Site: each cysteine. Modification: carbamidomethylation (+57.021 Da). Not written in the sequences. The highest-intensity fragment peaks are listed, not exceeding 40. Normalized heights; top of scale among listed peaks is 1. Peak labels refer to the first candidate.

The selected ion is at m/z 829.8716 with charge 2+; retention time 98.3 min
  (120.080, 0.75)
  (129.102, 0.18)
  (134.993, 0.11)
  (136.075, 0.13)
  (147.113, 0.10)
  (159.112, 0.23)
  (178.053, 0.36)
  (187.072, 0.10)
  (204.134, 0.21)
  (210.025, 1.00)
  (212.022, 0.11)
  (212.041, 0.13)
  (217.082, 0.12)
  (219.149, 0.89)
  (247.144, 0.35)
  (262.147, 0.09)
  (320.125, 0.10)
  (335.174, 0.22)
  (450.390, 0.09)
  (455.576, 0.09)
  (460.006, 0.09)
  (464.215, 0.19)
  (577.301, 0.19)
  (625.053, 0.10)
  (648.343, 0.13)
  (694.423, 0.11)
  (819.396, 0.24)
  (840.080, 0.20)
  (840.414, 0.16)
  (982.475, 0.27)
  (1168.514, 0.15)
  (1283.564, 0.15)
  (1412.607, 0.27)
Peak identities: 120.080 imm F, 129.102 y1-H2O, 136.075 imm Y, 147.113 y1, 187.072 int. GE, 204.134 y2, 219.149 a2, 247.144 b2, 335.174 y3, 464.215 y4, 577.301 y5, 648.343 y6, 819.396 y8, 982.475 y9, 1168.514 y11, 1283.564 y12, 1412.607 y13
Proposed peptide: FVEDGEYGNALEMGK [almost certain, 99%]
PTMs: none | Chemical formula: C72H107N17O26S | Calculated mass: 1657.7294 Da | Precursor error: -0.4 ppm | Matched intensity: 59% | Bond coverage: 11 of 14 | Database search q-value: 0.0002 | Source protein: Sugar transport protein 1 (STP1, P23586) | Organism: Arabidopsis thaliana | Measured neutral mass: 1657.729 Da

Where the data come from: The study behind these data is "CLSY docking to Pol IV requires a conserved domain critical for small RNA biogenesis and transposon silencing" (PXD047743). Taxon: Arabidopsis thaliana. Sample details: material: flowers, immunoprecipitated. Digested with trypsin. What were the spectra measured on? Q Exactive.